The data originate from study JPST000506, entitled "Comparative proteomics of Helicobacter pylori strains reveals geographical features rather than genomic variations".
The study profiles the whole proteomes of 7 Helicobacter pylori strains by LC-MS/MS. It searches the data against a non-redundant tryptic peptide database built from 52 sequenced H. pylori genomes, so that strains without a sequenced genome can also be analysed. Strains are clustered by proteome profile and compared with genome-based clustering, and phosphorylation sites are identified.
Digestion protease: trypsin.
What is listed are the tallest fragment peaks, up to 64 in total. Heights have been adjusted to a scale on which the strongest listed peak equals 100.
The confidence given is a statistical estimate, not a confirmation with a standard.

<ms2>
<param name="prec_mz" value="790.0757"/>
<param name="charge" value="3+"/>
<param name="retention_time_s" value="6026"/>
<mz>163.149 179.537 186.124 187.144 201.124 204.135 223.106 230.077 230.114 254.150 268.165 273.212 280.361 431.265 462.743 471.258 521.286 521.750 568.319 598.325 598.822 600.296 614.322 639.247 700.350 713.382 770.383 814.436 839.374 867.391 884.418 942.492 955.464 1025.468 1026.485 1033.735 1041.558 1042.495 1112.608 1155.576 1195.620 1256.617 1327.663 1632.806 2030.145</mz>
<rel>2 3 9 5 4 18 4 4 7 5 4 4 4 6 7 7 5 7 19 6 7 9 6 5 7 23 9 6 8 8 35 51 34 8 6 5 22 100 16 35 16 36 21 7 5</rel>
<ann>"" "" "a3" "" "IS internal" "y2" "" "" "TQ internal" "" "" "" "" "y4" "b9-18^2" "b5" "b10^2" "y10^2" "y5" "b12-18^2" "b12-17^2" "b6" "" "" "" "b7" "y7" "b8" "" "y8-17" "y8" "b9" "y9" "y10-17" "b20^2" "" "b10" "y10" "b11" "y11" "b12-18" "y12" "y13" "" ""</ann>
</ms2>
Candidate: VGGKEEITQVATISANSDHNIGK (99%)
Intensity explained: 87%
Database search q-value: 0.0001
Organism: Helicobacter pylori
Observed mass: 2367.205 Da
Residues whose order the peaks leave open: V1-E5, S17-D18, G22-K23